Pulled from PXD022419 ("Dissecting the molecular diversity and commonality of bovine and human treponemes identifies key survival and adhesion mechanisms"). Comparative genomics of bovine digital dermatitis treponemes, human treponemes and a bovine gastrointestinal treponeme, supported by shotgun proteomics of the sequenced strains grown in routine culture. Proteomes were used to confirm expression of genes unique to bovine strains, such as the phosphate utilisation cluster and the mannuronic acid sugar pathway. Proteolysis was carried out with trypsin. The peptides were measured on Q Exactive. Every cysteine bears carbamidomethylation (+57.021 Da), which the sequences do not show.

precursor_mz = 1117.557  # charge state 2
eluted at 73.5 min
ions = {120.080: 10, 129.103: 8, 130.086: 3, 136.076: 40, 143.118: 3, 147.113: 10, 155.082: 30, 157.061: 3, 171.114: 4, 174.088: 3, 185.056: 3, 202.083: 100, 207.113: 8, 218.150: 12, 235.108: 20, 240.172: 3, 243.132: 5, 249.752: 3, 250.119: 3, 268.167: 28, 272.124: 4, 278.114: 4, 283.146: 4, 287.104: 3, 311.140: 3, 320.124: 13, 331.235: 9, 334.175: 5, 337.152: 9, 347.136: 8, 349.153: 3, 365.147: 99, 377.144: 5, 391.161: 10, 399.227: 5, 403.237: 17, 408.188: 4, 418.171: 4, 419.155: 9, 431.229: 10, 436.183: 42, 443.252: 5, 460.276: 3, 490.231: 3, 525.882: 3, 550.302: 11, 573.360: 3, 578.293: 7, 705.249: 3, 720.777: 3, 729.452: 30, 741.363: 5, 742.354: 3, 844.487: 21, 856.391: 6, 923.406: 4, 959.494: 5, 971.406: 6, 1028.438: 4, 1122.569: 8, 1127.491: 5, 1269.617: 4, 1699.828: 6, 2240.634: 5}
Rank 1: SNYAVPGLYFYDN(deam)GVIEIAK [0.99]
Mods: deamidation on N13; Calculated monoisotopic mass: 2233.0943 Da; Backbone bonds with an ion: 11 of 19; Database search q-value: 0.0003; Precursor neutral mass: 2233.099 Da; Stretches of unproven order: S1-N2, V5-F10, Y11-D12, G14-V15
Annotation: 147.113 (y1), 218.150 (y2), 331.235 (y3), 460.276 (y4), 573.360 (y5), 729.452 (y7), 844.487 (y8), 1122.569 (y10), 202.083 (b2), 365.147 (b3), 436.183 (b4), 129.103 (y1-H2O), 130.086 (y1-NH3), 443.252 (y4-NH3), 185.056 (b2-NH3), 347.136 (b3-H2O), 418.171 (b4-H2O), 419.155 (b4-NH3), 174.088 (a2), 337.152 (a3), 408.188 (a4), 143.118 (internal-AV-CO), 155.082 (internal-PG), 171.114 (internal-AV), 207.113 (internal-YA-CO), 235.108 (internal-YA), 243.132 (internal-IE), 250.119 (internal-NY-CO), 268.167 (internal-AVP), 272.124 (internal-N(deam)GV), 278.114 (internal-NY), 283.146 (internal-YF-CO), 311.140 (internal-YF), 334.175 (internal-YAV), 349.153 (internal-NYA), 399.227 (internal-GVIE), 431.229 (internal-YAVP), 578.293 (internal-PGLYF), 741.363 (internal-PGLYFY), 120.080 (F immonium), 136.076 (Y immonium)